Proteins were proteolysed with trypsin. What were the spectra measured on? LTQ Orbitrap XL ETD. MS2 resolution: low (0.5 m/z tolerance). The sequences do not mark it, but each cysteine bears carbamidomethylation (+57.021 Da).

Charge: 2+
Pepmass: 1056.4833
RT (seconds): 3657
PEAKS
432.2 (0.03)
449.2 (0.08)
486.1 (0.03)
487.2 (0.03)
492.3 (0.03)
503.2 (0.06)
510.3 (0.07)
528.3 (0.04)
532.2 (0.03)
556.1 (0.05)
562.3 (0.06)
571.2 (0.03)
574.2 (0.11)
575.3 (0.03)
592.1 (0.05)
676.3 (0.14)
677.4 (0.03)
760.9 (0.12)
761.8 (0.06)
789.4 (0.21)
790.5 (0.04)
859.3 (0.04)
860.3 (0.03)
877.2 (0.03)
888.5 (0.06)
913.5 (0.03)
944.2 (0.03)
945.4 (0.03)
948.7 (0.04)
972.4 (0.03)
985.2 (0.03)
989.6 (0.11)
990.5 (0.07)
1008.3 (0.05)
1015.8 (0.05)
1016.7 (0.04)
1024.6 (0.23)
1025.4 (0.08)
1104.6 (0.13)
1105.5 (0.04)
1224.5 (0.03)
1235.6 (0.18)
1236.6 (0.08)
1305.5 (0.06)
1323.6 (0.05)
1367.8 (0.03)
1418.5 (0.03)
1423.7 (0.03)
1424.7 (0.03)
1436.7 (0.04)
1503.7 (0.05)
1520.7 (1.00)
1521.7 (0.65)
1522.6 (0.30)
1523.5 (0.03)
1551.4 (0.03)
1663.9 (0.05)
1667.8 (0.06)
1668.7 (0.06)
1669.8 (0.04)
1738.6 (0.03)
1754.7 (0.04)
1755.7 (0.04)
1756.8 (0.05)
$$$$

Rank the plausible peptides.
{"SGAAASM(ox)PGMMDTVLNLGMNK": "99%"}

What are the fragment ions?
ion	m/z
y_4-NH3	432.2
y_4	449.2
y_5	562.3
b_7-H2O	574.2
b_7	592.1
y_6	676.3
y_6 13C	677.4
y_14++	760.9
y_7	789.4
y_7 13C	790.5
b_10-H2O	859.3
b_10-H2O 13C	860.3
y_8	888.5
y_17++	913.5
y_9	989.6
b_11	1008.3
y_10	1104.6
b_13	1224.5
y_11	1235.6
y_11 13C	1236.6
b_14-H2O	1305.5
b_14	1323.6
y_13	1423.7
y_13 13C	1424.7
b_15	1436.7
y_14-NH3	1503.7
y_14	1520.7
y_14 13C	1521.7
b_17	1663.9
y_15	1667.8
y_15 13C	1668.7

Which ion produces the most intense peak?
The peak at m/z 1520.7 comes from y_14, that is, the last 14 residues (PGMMDTVLNLGMNK), charge 1+.

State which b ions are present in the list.
b7, b11, b13, b14, b15 and b17.